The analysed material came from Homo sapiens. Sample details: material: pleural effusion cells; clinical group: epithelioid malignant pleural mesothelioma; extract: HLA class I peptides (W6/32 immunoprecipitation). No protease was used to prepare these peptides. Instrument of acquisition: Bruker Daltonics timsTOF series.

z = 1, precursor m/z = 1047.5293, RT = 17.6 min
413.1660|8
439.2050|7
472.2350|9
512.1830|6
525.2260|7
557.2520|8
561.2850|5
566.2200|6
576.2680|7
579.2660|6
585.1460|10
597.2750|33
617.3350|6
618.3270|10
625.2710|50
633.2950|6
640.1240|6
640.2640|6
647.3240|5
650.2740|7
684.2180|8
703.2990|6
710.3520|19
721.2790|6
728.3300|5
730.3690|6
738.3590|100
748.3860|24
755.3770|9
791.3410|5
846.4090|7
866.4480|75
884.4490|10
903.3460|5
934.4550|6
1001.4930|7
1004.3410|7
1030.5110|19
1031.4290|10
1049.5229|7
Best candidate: IADMGHLKY
Est. probability: 0.99
Mods: none
Mass error: +0.1 ppm
Explained intensity: 62%
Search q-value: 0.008
Source protein: Proliferating cell nuclear antigen (PCNA, P12004)
Position in protein: 241-249
Taxon: Homo sapiens
Assignments:
ion	m/z
y5+	617.3350
y6+	748.3860
y8+	934.4550
b6+	625.2710
b7+	738.3590
b8+	866.4480
a6+	597.2750
a7+	710.3520
p-NH3+	1030.5110
internal MGHL	439.2050